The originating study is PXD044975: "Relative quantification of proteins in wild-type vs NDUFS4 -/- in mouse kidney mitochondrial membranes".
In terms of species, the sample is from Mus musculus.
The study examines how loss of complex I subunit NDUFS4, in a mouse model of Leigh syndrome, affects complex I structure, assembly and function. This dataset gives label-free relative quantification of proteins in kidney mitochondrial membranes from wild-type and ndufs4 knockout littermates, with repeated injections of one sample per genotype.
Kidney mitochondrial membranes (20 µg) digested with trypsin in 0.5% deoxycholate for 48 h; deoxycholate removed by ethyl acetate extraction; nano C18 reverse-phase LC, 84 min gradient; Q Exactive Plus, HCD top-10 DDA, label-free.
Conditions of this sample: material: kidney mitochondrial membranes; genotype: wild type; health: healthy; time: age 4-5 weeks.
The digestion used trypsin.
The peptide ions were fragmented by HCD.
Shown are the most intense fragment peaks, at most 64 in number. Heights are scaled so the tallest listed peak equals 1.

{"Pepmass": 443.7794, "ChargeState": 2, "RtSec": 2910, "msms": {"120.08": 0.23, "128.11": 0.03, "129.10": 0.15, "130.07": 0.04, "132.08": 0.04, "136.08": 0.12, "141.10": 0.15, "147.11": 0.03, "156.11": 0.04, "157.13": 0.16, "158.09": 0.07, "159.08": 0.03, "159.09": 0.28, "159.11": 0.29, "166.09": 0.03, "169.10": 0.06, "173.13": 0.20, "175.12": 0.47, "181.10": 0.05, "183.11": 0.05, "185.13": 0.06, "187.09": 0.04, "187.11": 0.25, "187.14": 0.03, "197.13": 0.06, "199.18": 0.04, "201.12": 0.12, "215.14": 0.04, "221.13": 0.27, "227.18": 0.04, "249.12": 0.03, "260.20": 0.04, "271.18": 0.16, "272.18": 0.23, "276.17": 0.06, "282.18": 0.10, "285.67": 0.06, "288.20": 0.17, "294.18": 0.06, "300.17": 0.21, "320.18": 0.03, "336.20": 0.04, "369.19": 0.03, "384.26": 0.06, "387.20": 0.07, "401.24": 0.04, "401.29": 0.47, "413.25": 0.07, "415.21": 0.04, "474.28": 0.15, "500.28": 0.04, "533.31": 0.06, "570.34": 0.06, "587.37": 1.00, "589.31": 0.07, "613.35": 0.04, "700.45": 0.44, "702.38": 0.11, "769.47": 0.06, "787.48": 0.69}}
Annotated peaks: {"158.09": "y1-NH3", "159.09": "W immonium", "159.11": "a2", "169.10": "b2-H2O", "173.13": "internal SI-CO", "175.12": "y1", "183.11": "internal SI-H2O", "187.11": "b2", "199.18": "internal LL-CO", "201.12": "internal SI", "227.18": "internal LL", "271.18": "y2-NH3", "272.18": "internal IW-CO", "282.18": "b3-H2O", "285.67": "y4-NH3(2+)", "288.20": "y2", "300.17": "internal IW", "369.19": "internal SIW-H2O", "384.26": "y3-NH3", "387.20": "internal SIW", "401.29": "y3", "413.25": "internal IWL", "500.28": "internal SIWL", "570.34": "y4-NH3", "587.37": "y4", "700.45": "y5", "769.47": "y6-H2O", "787.48": "y6"}
Sequence: VSIWLLR, probability 99%
Formula: C43H71N11O9
Calculated monoisotopic mass: 885.5436 Da
Intensity explained: 71%
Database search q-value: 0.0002
Observed mass: 885.544 Da
Termini: one end was not made by the enzyme